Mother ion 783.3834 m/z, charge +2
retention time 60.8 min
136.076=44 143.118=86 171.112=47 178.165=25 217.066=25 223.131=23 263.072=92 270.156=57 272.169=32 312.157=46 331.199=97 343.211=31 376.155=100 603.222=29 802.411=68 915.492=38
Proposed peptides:
1. M(ox)DIQFLGTGAGQPSK (prob. 0.90)
Modifications: oxidation on M1 | Calculated monoisotopic mass: 1564.7555 Da | Share of listed intensity explained: 68% | Cleavages seen: 5 of 14 | From protein: Ribonuclease Z (rnz, Q04LL3) | Protein positions: 1-15 | Neutral mass: 1564.752 Da
Fragment ions: 143.118 (int LG-CO); 171.112 (int LG); 263.072 (b2); 312.157 (b3-CH4SO); 331.199 (y3); 376.155 (b3); 802.411 (y9); 915.492 (y10)

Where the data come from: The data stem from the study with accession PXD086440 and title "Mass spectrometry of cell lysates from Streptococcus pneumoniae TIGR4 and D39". The study's record names Streptococcus pneumoniae TIGR4 and Streptococcus pneumoniae D39. Sample conditions: strain: TIGR4; genotype: wild type; material: cell lysate; extract: size-exclusion fractions 4-5, >10 kDa, SDS-PAGE band. Protease for the digest: trypsin. Acquisition was done on Q Exactive HF.